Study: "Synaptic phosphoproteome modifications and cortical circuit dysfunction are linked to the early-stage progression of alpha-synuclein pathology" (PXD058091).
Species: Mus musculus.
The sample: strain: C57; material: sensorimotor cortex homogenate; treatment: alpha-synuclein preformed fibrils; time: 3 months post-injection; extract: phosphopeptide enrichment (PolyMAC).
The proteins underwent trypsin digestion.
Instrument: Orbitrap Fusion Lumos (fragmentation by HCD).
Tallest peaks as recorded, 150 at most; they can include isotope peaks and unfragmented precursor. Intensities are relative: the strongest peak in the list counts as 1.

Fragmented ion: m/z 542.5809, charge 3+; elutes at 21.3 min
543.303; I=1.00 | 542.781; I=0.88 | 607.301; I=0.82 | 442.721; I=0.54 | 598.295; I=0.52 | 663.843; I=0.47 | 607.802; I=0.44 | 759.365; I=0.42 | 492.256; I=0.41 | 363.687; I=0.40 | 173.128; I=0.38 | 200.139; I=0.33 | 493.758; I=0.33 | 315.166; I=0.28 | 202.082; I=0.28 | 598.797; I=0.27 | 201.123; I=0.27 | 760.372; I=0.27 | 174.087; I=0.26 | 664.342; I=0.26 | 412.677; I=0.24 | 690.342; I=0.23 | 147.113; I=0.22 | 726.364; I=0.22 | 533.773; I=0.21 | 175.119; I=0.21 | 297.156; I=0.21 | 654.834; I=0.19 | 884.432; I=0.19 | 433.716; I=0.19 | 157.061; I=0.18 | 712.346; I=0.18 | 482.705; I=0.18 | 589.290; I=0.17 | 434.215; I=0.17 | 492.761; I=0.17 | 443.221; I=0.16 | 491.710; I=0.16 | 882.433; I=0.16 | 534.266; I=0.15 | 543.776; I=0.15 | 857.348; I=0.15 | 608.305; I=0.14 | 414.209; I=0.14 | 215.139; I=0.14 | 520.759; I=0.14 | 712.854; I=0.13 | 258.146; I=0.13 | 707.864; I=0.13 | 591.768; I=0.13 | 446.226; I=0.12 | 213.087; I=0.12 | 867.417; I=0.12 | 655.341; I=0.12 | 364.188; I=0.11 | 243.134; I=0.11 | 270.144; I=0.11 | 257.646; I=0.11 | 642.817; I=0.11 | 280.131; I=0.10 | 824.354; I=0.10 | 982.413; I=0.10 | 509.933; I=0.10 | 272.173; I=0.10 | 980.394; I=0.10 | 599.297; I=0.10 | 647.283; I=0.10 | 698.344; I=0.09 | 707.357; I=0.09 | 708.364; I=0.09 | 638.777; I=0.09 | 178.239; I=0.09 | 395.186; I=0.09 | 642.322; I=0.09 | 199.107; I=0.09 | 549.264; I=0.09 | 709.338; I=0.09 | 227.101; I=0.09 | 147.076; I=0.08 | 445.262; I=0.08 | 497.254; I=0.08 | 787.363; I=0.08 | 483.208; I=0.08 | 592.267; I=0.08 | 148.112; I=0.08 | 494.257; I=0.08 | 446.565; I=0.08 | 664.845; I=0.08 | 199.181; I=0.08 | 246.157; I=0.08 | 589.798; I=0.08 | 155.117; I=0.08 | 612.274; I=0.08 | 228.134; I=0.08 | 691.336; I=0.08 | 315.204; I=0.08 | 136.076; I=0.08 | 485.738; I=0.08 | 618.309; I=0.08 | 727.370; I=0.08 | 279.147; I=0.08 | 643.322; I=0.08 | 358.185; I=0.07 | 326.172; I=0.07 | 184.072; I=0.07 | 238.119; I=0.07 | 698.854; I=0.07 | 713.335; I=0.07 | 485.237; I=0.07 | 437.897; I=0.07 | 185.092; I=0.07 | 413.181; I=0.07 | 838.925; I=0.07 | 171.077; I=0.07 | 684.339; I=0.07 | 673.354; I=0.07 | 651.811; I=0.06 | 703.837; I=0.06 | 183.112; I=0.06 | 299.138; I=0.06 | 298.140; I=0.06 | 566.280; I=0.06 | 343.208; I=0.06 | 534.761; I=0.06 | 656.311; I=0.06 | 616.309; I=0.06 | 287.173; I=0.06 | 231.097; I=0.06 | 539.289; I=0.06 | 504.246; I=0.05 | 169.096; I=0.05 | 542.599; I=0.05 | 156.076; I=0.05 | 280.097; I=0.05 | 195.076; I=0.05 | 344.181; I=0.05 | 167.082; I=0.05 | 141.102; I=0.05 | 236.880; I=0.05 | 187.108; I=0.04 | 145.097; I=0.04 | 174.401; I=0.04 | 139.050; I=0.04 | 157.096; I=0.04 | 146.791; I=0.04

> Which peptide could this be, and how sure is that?
1. NSLETVGTPDS(+79.97)GRGR, 99%

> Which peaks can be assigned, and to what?
y1 at 175.119, y4 at 445.262, y5 at 612.274, y7 at 824.354, y7++ at 412.677, y9 at 982.413, y9++ at 491.710, y11++ at 591.768, b2 at 202.082, b3 at 315.166, y5-H3PO4++ at 257.646, y7-H3PO4 at 726.364, y7-H3PO4++ at 363.687, y8-H3PO4++ at 414.209, y9-H3PO4 at 884.432, y9-H3PO4++ at 442.721, y9-H2O++ at 482.705, y10-H3PO4++ at 492.256, y12-H3PO4++ at 607.301, y12-H2O++ at 647.283, y13-H3PO4++ at 663.843, y13-H2O++ at 703.837, y14-H3PO4++ at 707.357, b2-H2O at 184.072, b3-H2O at 297.156, b3-NH3 at 298.140, b9-NH3 at 882.433, a2 at 174.087, a3 at 287.173, int VG at 157.096, int SL-CO at 173.128, int SL-H2O at 183.112, int PD-CO at 185.092, int TP at 199.107, int SL at 201.123, int PD at 213.087, int LE-CO at 215.139, int ET at 231.097, int LE at 243.134, int TVG at 258.146, int LET-H2O at 326.172, int LET at 344.181, y7-H3PO4++ isotope at 364.188, y7++ isotope at 413.181, y9-H3PO4++ isotope at 443.221, y9-H2O++ isotope at 483.208, y10-H3PO4++ isotope at 492.761, y11++ isotope at 592.267, y12-H3PO4++ isotope at 607.802, y12-H3PO4++ 2nd isotope at 608.305, y13-H3PO4++ isotope at 664.342, y13-H3PO4++ 2nd isotope at 664.845, y14-H3PO4++ isotope at 707.864, y14-H3PO4++ 2nd isotope at 708.364, y7-H3PO4 isotope at 727.370

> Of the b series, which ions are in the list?
b2 and b3.

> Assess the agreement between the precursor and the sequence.
That is an error of +0.1 ppm, since the calculated m/z is 542.5808.

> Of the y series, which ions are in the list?
y1, y4, y5, y7, y9 and y11.

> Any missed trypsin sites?
Missed sites: 1, after R13.